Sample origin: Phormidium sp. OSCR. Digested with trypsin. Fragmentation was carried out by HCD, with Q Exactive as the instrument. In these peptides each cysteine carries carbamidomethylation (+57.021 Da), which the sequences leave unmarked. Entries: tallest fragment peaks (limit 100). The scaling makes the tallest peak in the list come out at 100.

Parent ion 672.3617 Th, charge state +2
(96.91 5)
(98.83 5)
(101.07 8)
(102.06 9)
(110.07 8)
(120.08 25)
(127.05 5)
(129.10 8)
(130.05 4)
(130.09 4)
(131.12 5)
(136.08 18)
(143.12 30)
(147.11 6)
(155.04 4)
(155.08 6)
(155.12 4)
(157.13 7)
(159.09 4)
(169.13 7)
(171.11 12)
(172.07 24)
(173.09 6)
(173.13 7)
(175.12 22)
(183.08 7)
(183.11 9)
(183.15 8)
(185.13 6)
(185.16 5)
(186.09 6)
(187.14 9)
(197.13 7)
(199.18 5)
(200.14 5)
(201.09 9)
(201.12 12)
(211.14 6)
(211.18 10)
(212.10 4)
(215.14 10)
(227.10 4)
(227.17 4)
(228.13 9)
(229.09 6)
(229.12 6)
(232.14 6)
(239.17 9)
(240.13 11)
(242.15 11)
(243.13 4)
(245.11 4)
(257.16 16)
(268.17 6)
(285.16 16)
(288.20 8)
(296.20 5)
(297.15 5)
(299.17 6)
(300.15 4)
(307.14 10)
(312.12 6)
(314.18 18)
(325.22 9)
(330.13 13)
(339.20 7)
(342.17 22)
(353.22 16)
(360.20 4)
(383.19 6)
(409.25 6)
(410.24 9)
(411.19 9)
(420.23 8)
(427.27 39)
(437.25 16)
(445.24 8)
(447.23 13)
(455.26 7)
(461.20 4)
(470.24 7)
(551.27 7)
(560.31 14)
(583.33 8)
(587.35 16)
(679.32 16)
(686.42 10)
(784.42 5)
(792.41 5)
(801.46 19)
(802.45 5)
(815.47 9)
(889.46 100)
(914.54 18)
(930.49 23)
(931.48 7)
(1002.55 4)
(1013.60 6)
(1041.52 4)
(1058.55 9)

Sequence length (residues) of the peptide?
The peptide is 14 residues long.

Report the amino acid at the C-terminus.
Lysine, symbol K.

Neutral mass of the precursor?
Mass (neutral) 1342.709 Da, computed as (m/z − 1.00728) × 2.

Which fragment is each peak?
889.46 y_8; 427.27 a_6; 143.12 a_2; 172.07 internal-GGG; 342.17 b_5; 314.18 a_5; 437.25 b_6-H2O; 257.16 a_4; 285.16 b_4; 679.32 y_6; 171.11 b_2; 242.15 internal-IGA; 307.14 y_2; 228.13 b_3; 129.10 y_1-H2O; 420.23 y_3; 445.24 y_8(2+); 470.24 internal-PIGAM; 551.27 y_4; 339.20 internal-PIGA; 455.26 b_6; 147.11 y_1; 268.17 internal-GIP; 200.14 a_3; 792.41 y_7; 130.09 y_1-NH3; 1002.55 y_9

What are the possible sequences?
GLGGGIPIGAMLCK
Estimated confidence: 99%
Could also be: nothing close
Likely also present: EAEVLQLLSQGR [z=2] - 175.12 y_1; 201.09 b_2; 232.14 y_2; 330.13 b_3; 360.20 y_3; 447.23 y_4; 560.31 y_5; 801.46 y_7; 914.54 y_8; 1013.60 y_9